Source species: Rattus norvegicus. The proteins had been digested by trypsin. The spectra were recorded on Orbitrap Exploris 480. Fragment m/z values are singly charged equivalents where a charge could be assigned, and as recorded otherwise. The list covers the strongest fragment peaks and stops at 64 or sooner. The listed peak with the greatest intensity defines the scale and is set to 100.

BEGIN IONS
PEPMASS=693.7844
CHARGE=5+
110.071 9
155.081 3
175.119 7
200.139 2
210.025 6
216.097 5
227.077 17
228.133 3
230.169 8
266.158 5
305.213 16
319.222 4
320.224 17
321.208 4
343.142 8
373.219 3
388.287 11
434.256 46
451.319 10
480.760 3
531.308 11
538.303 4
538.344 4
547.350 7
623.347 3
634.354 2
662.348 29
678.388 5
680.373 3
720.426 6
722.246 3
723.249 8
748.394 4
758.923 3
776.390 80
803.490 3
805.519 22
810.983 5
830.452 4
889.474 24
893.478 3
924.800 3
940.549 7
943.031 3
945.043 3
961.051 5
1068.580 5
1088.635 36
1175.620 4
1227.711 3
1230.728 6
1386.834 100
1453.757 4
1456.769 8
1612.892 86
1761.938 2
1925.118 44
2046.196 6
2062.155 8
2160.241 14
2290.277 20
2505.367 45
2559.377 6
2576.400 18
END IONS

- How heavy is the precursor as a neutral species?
  It is 3463.886 Da, since (m/z − 1.00728) × 5 gives that value.

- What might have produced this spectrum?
  [TMTpro]-EPMNLASQMNK[TMTpro]PGIQEPADK[TMTpro]PTR
Probability: 99%

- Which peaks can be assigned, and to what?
  175.12 is y1 +R, 373.22 is y3 +PT, 805.52 is y4 +K[TMTpro], 1088.64 is y7 +PAD, 1612.89 is y12, 538.30 is y12^3, 2290.28 is y15 +MNK[TMTpro], 2505.37 is y17 +SQ, 2576.40 is y18 +A, 434.26 is b1 +[TMTpro]-E, 531.31 is b2 +P, 662.35 is b3 +M, 776.39 is b4 +N, 889.47 is b5 +L, 2559.38 is y18-17, 634.35 is a3, 748.39 is a4, 155.08 is internal PG, 200.14 is internal NL-28, 216.10 is internal SQ, 228.13 is internal NL, 343.14 is internal PMN, 547.35 is internal NK[TMTpro], 678.39 is internal MNK[TMTpro], 305.21 is intact tag

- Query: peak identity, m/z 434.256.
  m/z 434.256 = b1; the first residue (E), charge 1+.